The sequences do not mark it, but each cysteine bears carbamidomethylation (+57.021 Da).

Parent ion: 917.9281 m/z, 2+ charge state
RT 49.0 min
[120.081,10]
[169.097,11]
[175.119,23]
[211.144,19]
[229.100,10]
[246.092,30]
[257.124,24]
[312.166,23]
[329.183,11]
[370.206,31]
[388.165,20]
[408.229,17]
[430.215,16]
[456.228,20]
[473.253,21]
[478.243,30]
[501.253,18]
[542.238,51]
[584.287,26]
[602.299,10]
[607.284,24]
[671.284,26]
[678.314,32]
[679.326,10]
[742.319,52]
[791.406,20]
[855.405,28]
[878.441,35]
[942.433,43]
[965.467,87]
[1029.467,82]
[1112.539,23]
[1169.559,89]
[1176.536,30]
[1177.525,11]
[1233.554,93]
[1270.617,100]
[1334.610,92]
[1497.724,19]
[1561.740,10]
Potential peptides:
1) AAMGGLTGFSSLAEGYM[Oxidation]R [secure]
Monoisotopic mass: 1833.8390 Da; Mass error: +1.5 ppm; Matched intensity: 74%; Bonds covered: 12 of 17; Neutral mass: 1833.842 Da; Order not fixed by the main ion series: A1-M3, G15-M17
Assigned peaks: {"imm F": 120.08, "y_1": 175.12, "internal-MGG": 246.09, "internal-GGLT": 329.18, "b_5": 388.17, "a_6": 473.25, "y_4-CH4SO": 478.24, "b_6": 501.25, "y_4": 542.24, "b_7-H2O": 584.29, "b_7": 602.30, "y_5-CH4SO": 607.28, "y_5": 671.28, "y_6": 742.32, "y_7-CH4SO": 791.41, "y_7": 855.41, "y_8-CH4SO": 878.44, "y_8": 942.43, "y_9-CH4SO": 965.47, "y_9": 1029.47, "y_10-CH4SO": 1112.54, "y_11-CH4SO": 1169.56, "y_10": 1176.54, "y_11": 1233.55, "y_12": 1334.61, "y_15": 1561.74}

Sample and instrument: In terms of species, the sample is from Homo sapiens. MS/MS fragmentation: HCD.